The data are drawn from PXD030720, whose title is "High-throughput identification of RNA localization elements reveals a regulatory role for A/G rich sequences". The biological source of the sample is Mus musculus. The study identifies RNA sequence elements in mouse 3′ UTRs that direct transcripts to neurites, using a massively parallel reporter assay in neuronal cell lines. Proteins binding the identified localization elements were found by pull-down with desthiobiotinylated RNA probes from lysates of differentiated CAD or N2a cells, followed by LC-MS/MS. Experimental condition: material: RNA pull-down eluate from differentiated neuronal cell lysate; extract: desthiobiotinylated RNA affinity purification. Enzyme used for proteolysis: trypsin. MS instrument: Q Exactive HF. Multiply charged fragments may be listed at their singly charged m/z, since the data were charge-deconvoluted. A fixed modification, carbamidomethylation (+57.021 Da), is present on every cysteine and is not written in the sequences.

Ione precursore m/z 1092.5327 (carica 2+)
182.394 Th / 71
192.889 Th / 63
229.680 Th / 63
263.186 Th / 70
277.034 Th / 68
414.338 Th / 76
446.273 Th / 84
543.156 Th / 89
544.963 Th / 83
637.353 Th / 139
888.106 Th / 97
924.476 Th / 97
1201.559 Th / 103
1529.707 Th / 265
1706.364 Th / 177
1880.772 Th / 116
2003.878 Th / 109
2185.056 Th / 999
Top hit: EELGLIEQAYDNPHEALSR, probability 60%
Measured neutral mass: 2183.051 Da
Annotated peaks:
y(4): 446.273
y(10): 1201.559
y(13) +EQA: 1529.707
b(6)-H2O: 637.353